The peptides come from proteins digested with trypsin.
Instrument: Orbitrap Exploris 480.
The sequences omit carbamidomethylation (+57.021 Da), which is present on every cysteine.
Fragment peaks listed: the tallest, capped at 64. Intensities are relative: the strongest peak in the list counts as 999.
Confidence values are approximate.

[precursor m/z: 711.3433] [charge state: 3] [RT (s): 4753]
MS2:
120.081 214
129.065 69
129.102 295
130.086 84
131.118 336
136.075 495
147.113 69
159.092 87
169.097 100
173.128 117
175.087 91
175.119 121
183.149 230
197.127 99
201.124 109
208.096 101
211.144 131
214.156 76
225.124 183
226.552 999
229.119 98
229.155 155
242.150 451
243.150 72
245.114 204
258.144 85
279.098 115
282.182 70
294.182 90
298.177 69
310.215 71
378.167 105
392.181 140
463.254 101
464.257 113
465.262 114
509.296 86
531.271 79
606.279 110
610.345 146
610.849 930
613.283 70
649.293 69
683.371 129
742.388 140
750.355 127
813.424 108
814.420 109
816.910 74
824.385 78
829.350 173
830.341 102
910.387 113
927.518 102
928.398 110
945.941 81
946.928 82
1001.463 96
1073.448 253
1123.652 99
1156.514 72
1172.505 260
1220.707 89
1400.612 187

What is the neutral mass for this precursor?
Using (m/z − 1.00728) × 3, the mass is 2131.008 Da.

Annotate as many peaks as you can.
immonium Y 136.075 | a2+ 214.156 | b2-NH3+ 225.124 | b2+ 242.150 | y2+ 245.114 | int DYV 378.167 | int LDY 392.181 | y6+ 750.355 | y7+ 910.387 | y15++ 945.941 | y16-NH3++ 1001.463 | y8+ 1073.448 | y9+ 1172.505 | y11+ 1400.612

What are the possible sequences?
LQLDYVDIVYCHRPDPE (99%)